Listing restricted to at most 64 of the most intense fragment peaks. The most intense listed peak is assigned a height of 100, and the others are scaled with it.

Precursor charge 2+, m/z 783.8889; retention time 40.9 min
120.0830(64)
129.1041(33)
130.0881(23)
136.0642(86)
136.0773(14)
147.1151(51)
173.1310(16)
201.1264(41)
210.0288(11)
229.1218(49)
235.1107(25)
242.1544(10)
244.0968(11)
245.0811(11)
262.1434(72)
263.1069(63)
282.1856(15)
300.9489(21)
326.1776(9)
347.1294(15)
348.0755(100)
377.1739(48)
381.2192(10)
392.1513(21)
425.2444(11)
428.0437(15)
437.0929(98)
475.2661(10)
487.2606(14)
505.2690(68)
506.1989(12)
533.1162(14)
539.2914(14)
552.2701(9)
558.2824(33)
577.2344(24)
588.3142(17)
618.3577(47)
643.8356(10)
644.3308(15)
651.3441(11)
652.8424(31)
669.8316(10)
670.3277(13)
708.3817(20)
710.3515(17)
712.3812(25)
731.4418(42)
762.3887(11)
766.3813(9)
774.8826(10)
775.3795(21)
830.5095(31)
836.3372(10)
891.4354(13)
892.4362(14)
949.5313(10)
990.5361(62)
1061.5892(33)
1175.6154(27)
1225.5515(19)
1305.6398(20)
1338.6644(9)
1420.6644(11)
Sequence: FDENAC(cam)VIIKDDK
Estimated confidence: 99%
Mods: carbamidomethylation on C6 | Molecular formula: C67H107N17O24S | Calculated monoisotopic mass: 1565.7396 Da | Precursor error: +15.1 ppm | Explained intensity: 55% | Source protein: Large ribosomal subunit protein uL14 (rplNA, A0A1D2JVB3) | Organism: Brochothrix thermosphacta | Measured neutral mass: 1565.763 Da | Order not fixed by the main ion series: none
Fragment assignments:
120.0830(64) = Imm-F
129.1041(33) = y1-H2O
130.0881(23) = y1-NH3
136.0642(86) = n/a
136.0773(14) = n/a
147.1151(51) = y1
173.1310(16) = n/a
201.1264(41) = n/a
210.0288(11) = n/a
229.1218(49) = n/a
235.1107(25) = a2
242.1544(10) = n/a
244.0968(11) = int(EN)
245.0811(11) = int(DE)
262.1434(72) = y2
263.1069(63) = b2
282.1856(15) = n/a
300.9489(21) = n/a
326.1776(9) = n/a
347.1294(15) = n/a
348.0755(100) = n/a
377.1739(48) = y3
381.2192(10) = n/a
392.1513(21) = b3
425.2444(11) = n/a
428.0437(15) = n/a
437.0929(98) = n/a
475.2661(10) = n/a
487.2606(14) = y4-H2O
505.2690(68) = y4
506.1989(12) = b4
533.1162(14) = n/a
539.2914(14) = n/a
552.2701(9) = n/a
558.2824(33) = n/a
577.2344(24) = b5
588.3142(17) = y10++
618.3577(47) = y5
643.8356(10) = y11-H2O++
644.3308(15) = y11-NH3++
651.3441(11) = n/a
652.8424(31) = y11++
669.8316(10) = n/a
670.3277(13) = n/a
708.3817(20) = n/a
710.3515(17) = y12++
712.3812(25) = n/a
731.4418(42) = y6
762.3887(11) = n/a
766.3813(9) = n/a
774.8826(10) = p-H2O++
775.3795(21) = p-NH3++
830.5095(31) = y7
836.3372(10) = b7
891.4354(13) = n/a
892.4362(14) = n/a
949.5313(10) = n/a
990.5361(62) = y8
1061.5892(33) = y9
1175.6154(27) = y10
1225.5515(19) = n/a
1305.6398(20) = b11
1338.6644(9) = n/a
1420.6644(11) = b12

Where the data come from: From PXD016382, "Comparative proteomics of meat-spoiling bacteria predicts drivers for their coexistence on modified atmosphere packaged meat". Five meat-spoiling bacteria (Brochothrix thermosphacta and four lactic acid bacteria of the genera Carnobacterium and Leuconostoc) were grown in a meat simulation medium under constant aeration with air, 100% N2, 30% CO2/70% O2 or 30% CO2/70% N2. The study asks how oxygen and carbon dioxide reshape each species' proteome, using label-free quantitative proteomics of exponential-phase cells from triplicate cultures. Sample details: material: bacterial cells; medium: meat simulation medium; time: exponential growth phase. The protein sample was treated with trypsin for digestion. Spectra were recorded on Q Exactive HF-X using HCD fragmentation.